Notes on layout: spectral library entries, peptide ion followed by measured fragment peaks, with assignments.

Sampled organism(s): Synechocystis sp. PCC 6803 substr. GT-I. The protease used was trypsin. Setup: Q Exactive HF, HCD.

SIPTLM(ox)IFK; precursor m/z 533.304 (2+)
• 84.081|3 [imm K-NH3]
• 86.097|23 [imm L/I]
• 87.056|3
• 120.081|6 [imm F]
• 128.107|3
• 129.102|6 [y_1-H2O]
• 130.086|4 [y_1-NH3]
• 136.076|3
• 141.066|3
• 147.113|10 [y_1]
• 157.134|7
• 171.113|10 [internal PT-CO]
• 173.129|100 [a_2]
• 175.119|3
• 185.129|13
• 185.165|3
• 199.108|9 [internal PT]
• 201.124|13 [b_2]
• 256.093|7
• 284.197|11
• 294.181|8 [y_2]
• 336.190|4
• 371.120|12
• 395.229|3
• 401.247|17 [y_7-CH4SO^2]
• 407.265|3 [y_3]
• 433.246|64 [y_7^2]
• 459.227|10 [internal PTLM(ox)]
• 490.302|3 [y_4-CH4SO]
• 554.301|5 [y_4]
• 572.311|7 [internal PTLM(ox)I]
• 603.387|5 [y_5-CH4SO]
• 667.385|12 [y_5]
• 671.372|18
• 704.434|6 [y_6-CH4SO]
• 768.433|18 [y_6]
• 778.417|4
• 784.456|4
• 801.487|18 [y_7-CH4SO]
• 865.485|20 [y_7]
Chance of being right: 99%